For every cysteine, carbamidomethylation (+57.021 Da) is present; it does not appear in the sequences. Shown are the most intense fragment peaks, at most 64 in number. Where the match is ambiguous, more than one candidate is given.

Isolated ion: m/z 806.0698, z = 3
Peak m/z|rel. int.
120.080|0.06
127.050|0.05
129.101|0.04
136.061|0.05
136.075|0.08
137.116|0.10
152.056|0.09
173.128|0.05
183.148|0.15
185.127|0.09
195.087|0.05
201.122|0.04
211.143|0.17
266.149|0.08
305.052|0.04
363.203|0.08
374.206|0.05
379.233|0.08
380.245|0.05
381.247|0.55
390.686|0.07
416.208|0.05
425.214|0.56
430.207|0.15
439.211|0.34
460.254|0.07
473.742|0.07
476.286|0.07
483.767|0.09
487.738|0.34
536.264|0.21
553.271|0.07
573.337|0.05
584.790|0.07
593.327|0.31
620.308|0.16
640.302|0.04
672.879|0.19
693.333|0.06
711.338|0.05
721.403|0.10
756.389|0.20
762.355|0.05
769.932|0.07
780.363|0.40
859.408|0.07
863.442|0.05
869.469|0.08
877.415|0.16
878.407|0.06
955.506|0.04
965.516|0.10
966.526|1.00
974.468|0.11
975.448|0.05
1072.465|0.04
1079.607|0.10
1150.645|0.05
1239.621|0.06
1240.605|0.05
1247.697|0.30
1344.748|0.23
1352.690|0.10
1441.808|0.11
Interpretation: HGLTSGSAS[+79.9663]PPPPALPLYPDPVR[+10.0083]
Posterior probability: 0.98
Alternatives: nothing close
Mods: phosphorylation on S9 and a heavy SILAC label on R23 | Calculated monoisotopic mass: 2415.1863 Da | Matched intensity: 79% | Organism: Homo sapiens | Precursor neutral mass: 2415.188 Da | Order not shown by the fragments: H1-G2, L3-G6, P19-D20, P21-V22
Fragment assignments: 185.127 -> y1; 381.247 -> y3; 593.327 -> y5; 756.389 -> y6; 869.469 -> y7; 966.526 -> y8; 483.767 -> y8^2; 1079.607 -> y9; 1150.645 -> y10; 1247.697 -> y11; 1344.748 -> y12; 672.879 -> y12^2; 1441.808 -> y13; 721.403 -> y13^2; 769.932 -> y14^2; 195.087 -> b2; 553.271 -> b6; 640.302 -> b7; 711.338 -> b8; 955.506 -> y19-98^2; 693.333 -> b8-18; 780.363 -> b9-98; 390.686 -> b9-98^2; 877.415 -> b10-98; 439.211 -> b10-98^2; 974.468 -> b11-98; 487.738 -> b11-98^2; 536.264 -> b12-98^2; 584.790 -> b13-98^2; 620.308 -> b14-98^2; 1352.690 -> b15-98; 863.442 -> b18-98^2; 183.148 -> int(LP-28); 211.143 -> int(LP); 266.149 -> int(PPA); 363.203 -> int(PPPA); 374.206 -> int(PLY); 379.233 -> int(PPAL); 460.254 -> int(PPPPA); 476.286 -> int(PPPAL); 573.337 -> int(PPPPAL); 136.075 -> imm Y; 878.407 -> b10-98 13C

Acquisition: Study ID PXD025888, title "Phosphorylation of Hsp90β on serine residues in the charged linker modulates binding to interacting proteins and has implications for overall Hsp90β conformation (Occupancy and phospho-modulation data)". Sample origin: Homo sapiens. MS/MS acquired on Orbitrap Fusion.